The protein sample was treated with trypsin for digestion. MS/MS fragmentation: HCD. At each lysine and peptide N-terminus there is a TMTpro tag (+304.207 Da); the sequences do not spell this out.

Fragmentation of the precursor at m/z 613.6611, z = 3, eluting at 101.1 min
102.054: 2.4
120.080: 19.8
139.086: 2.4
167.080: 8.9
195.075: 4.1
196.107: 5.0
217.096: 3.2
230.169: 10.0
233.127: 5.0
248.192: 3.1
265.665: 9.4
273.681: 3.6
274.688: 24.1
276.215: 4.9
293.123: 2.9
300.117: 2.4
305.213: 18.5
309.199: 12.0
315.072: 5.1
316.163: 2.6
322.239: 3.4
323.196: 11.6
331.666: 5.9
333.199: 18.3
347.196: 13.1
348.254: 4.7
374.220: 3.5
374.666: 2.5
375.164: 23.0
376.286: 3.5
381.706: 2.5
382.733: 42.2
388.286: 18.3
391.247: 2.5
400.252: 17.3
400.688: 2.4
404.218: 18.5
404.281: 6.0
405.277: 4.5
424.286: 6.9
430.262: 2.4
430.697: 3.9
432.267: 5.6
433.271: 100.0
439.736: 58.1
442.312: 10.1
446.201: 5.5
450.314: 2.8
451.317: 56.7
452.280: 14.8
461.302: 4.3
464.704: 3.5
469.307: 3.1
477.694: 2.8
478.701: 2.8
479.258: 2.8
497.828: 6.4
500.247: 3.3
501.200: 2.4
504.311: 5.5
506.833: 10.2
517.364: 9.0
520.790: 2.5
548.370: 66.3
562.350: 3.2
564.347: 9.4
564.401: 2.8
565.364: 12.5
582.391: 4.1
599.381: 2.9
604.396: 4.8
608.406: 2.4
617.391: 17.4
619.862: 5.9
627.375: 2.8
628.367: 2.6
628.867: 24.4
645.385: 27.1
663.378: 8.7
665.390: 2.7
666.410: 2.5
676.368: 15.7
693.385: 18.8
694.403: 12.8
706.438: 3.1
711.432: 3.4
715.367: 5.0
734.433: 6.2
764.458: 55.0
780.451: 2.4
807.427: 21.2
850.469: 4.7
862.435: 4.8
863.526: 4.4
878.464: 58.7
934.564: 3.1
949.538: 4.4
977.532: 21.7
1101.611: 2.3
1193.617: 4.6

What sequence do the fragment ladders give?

Precursor: m/z 613.6611; charge: 3+; neutral mass: 1837.961 Da.

y ladder, starting at 19.018 for water plus a proton, read from the C-terminus:
y1 451.317: +432.299 = K(+304.21)
y2 548.370: +97.053 = P
y3 715.367: +166.997 = S(+79.97)
y4 862.435: +147.068 = F
From the last y ion to the whole peptide (MH+): 976.53 = a gap, not read here

Reading the b ions from the N-terminus, with a proton (1.007) as the start:
b1 433.271: +432.264 = Q with the terminal +304.21
b3 693.385: +260.114 = possibly L/I + M(+15.99), or P + Y (order not shown)
b4 807.427: +114.042 = N
b5 878.464: +71.037 = A
b6 977.532: +99.068 = V

These steps get as far as Q(260.114 Da)NAVFS(ph)PK, leaving the gaps open.

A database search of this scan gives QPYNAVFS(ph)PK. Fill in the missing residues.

260.114 Da is PY, whose residues add up to 260.116.
The peptide's calculated mass is 1837.962 Da.

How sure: 99%
Assignments:
120.080 → immonium F
274.688 → y_2++
305.213 → whole tag
309.199 → y_3-H3PO4++
315.072 → int. FS(ph)
375.164 → int. PYN
382.733 → y_4-H3PO4++
405.277 → a_1
432.267 → y_5-H3PO4++
433.271 → b_1
446.201 → int. PYNA
451.317 → y_1
548.370 → y_2
617.391 → y_3-H3PO4
665.390 → a_3
693.385 → b_3
715.367 → y_3
764.458 → y_4-H3PO4
807.427 → b_4
850.469 → a_5
862.435 → y_4
863.526 → y_5-H3PO4
878.464 → b_5
934.564 → y_6-H3PO4
949.538 → a_6
977.532 → b_6
1193.617 → b_8-H3PO4